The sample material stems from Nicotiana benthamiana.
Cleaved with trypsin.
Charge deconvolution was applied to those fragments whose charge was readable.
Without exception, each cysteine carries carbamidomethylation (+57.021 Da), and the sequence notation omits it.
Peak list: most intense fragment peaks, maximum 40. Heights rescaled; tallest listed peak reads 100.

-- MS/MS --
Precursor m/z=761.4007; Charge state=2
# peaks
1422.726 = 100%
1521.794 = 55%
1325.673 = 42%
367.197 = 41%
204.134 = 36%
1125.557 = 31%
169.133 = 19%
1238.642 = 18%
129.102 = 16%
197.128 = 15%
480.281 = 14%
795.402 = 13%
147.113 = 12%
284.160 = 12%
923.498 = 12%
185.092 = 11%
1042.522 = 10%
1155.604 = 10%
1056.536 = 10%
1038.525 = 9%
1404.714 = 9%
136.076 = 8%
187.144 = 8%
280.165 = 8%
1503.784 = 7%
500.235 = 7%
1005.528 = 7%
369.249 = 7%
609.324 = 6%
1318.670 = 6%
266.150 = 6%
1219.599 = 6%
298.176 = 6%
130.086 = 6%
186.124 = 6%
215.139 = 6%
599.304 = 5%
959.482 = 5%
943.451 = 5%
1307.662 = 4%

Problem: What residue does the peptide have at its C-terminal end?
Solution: It is lysine (K).

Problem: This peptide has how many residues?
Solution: Residue count: 13.

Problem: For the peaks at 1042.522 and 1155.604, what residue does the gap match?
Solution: That is a gap of 113.082, so it matches leucine or isoleucine (L/I) (residue mass 113.084).

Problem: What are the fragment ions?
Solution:
  147.113 y1
  204.134 y2
  367.197 y3
  480.281 y4
  609.324 y5
  795.402 y6
  923.498 y7
  1038.525 y8
  1125.557 y9
  1238.642 y10
  1325.673 y11
  1422.726 y12
  197.128 b2
  284.160 b3
  599.304 b6
  1042.522 b9
  1155.604 b10
  1318.670 b11
  129.102 y1-H2O
  130.086 y1-NH3
  186.124 y2-H2O
  1307.662 y11-H2O
  1404.714 y12-H2O
  266.150 b3-H2O
  169.133 a2
  1521.794 prec
  185.092 int PS
  280.165 int PSL-H2O
  298.176 int PSL
  500.235 int PSLSD
  136.076 imm. Y

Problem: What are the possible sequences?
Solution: VPSLSDKWEIYGK [99%]

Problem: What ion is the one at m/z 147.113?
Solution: The annotation at m/z 147.113 is y1, which stands for the last residue (K), charge 1+.

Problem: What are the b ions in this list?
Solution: b2, b3, b6, b9, b10 and b11.

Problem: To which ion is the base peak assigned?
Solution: Peak at m/z 1422.726, assigned y12: the last 12 residues (PSLSDKWEIYGK), charge 1+.

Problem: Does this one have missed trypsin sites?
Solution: 1 missed: after K7.